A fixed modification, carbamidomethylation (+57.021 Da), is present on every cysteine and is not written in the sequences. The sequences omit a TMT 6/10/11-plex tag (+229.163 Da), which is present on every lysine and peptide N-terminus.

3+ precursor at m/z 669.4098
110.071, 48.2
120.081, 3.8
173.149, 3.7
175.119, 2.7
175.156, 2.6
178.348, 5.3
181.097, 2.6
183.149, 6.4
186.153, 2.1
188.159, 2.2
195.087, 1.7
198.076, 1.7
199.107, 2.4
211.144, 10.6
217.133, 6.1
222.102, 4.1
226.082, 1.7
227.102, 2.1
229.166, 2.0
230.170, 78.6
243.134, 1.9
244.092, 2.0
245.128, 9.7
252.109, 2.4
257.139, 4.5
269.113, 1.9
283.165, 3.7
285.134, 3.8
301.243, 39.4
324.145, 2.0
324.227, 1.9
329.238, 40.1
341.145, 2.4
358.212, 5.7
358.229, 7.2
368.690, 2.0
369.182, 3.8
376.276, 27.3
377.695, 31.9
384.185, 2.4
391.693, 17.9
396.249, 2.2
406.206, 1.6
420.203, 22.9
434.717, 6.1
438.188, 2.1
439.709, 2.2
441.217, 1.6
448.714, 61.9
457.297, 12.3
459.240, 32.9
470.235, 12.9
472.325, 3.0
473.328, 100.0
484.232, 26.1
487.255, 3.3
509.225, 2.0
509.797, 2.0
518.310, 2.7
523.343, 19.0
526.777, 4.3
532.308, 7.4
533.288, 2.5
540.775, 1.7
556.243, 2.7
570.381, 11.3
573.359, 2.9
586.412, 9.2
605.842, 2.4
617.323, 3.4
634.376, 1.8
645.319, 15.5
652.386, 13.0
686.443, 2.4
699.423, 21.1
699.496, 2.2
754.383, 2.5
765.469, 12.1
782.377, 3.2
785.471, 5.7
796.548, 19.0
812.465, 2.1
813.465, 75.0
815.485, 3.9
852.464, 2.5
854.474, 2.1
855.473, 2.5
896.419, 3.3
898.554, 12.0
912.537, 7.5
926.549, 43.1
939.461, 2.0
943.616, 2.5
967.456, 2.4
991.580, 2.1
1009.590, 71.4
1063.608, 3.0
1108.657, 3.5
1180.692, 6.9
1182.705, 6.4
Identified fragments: 376.276 [y1+], 473.328 [y2+], 586.412 [y3+], 699.496 [y4+], 796.548 [y5+], 943.616 [y6+], 358.229 [b1+], 457.297 [b2+], 570.381 [b3+], 699.423 [b4+], 813.465 [b5+], 926.549 [b6+], 1063.608 [b7+], 532.308 [b7++], 605.842 [b8++], 785.471 [a5+], 898.554 [a6+], 324.227 [internal-PLI], 358.212 [internal-FPL], 110.071 [imm H], 120.081 [imm F], 230.170 [whole tag]
Suggested sequence: QVLENIHFPLIPK
Match confidence: 99%
Next best: -
Mods: only the fixed ones
Calculated monoisotopic mass: 2005.2130 Da
Precursor error: -2.7 ppm
Cleavages seen: 12 of 12
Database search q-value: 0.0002
Taxon: Homo sapiens
Order not shown by the fragments: none

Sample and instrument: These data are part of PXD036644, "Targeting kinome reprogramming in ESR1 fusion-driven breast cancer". The study covers Homo sapiens and Mus musculus. The sample: material: patient-derived xenograft tumor; clinical group: ER-positive breast cancer; fraction: 05. Protease used: trypsin. Spectra were acquired by HCD fragmentation; the instrument was LTQ Orbitrap.